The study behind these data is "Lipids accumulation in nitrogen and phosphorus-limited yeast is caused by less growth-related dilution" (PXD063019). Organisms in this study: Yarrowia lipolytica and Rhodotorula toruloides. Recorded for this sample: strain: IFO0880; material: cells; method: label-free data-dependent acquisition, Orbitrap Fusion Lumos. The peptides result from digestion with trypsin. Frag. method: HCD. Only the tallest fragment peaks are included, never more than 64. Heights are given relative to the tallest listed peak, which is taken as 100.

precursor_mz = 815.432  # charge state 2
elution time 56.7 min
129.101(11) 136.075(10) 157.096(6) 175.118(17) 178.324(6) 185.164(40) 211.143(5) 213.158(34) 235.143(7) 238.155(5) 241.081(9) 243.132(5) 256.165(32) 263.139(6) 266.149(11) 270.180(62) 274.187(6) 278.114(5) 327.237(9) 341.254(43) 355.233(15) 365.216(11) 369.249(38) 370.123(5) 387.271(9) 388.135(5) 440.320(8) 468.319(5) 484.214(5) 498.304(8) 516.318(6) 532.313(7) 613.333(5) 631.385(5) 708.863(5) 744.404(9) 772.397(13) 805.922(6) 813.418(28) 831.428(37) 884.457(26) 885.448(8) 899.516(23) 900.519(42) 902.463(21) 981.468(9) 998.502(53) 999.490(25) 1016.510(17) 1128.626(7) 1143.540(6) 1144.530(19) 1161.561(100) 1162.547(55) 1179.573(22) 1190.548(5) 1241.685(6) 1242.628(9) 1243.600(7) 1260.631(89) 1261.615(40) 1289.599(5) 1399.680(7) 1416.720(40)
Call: IVGVVYN[Ammonia-loss]ASNNELVR, 70%; else another sequence or form, 30%
Peak assignments: 129.10 [int. VG-CO], 136.08 [imm Y], 157.10 [int. VG], 175.12 [y1], 185.16 [a2], 213.16 [b2], 235.14 [int. VY-CO], 243.13 [int. EL], 256.17 [int. VGV], 263.14 [int. VY], 270.18 [b3], 274.19 [y2], 341.25 [a4], 355.23 [int. VGVV], 369.25 [b4], 387.27 [y3], 440.32 [a5], 468.32 [b5], 498.30 [y4-H2O], 516.32 [y4], 613.33 [y5-NH3], 631.39 [b6], 744.40 [y6], 813.42 [y7-H2O], 831.43 [y7], 884.46 [y8-H2O], 885.45 [y8-NH3], 902.46 [y8], 981.47 [y9-H2O], 999.49 [y9], 1144.53 [y10-H2O], 1162.55 [y10], 1243.60 [b12], 1261.62 [y11], 1399.68 [y13-H2O]